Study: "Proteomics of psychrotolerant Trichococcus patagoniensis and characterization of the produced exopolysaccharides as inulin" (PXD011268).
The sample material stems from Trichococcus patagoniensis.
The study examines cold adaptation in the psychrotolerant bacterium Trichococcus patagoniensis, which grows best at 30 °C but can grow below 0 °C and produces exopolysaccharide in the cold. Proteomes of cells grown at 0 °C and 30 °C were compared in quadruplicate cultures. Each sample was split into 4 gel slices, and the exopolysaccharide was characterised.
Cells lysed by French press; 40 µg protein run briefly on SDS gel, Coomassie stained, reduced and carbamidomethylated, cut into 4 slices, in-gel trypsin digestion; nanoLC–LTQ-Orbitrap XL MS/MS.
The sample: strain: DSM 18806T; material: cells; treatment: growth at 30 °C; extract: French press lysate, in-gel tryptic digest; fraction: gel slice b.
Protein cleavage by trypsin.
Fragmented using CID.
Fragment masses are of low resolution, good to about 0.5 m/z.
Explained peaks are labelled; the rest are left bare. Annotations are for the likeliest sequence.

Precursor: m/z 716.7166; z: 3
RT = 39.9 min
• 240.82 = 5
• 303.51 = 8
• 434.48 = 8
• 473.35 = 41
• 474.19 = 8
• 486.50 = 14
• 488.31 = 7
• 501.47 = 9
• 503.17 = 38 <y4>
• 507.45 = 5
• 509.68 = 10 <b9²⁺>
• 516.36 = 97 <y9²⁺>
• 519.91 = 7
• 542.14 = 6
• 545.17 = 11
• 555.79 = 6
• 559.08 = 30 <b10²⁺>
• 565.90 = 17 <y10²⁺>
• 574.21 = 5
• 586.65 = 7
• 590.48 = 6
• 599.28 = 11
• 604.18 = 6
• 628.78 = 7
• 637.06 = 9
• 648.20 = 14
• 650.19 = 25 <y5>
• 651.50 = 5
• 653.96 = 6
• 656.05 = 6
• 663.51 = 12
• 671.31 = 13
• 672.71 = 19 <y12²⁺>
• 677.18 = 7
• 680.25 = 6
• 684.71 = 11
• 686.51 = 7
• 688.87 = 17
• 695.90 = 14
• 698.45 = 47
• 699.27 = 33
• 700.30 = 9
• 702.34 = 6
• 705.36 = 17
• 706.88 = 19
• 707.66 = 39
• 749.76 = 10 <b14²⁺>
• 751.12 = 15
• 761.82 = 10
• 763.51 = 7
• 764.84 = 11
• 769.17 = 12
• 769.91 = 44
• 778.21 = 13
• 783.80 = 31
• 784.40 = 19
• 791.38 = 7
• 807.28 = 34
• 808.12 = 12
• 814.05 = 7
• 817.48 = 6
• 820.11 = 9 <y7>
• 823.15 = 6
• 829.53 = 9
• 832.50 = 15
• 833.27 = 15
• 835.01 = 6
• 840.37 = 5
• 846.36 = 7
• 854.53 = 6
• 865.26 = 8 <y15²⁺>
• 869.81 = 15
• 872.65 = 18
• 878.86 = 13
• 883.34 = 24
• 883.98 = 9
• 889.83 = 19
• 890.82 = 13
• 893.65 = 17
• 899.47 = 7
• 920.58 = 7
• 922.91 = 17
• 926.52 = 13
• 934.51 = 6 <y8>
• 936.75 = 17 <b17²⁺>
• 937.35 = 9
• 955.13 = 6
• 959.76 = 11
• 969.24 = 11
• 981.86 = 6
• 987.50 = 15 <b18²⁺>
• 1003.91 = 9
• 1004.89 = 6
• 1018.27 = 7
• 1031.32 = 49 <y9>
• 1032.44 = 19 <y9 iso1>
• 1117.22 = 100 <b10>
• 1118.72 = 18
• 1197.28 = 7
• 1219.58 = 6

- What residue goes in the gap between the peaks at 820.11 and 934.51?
  The gap equals 114.40 and corresponds to asparagine (N), which has a residue mass of 114.04.

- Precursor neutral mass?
  2147.128 Da, calculated as (m/z − 1.00728) × 3.

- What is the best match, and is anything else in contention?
  IAAYHFTTLVPNLGM[Oxidation]VQTR [99%]

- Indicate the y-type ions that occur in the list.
  y4, y5, y7, y8, y9, y10, y12 and y15.

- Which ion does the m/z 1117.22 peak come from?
  For m/z 1117.22, the assignment is b10: the first 10 residues (IAAYHFTTLV), charge 1+.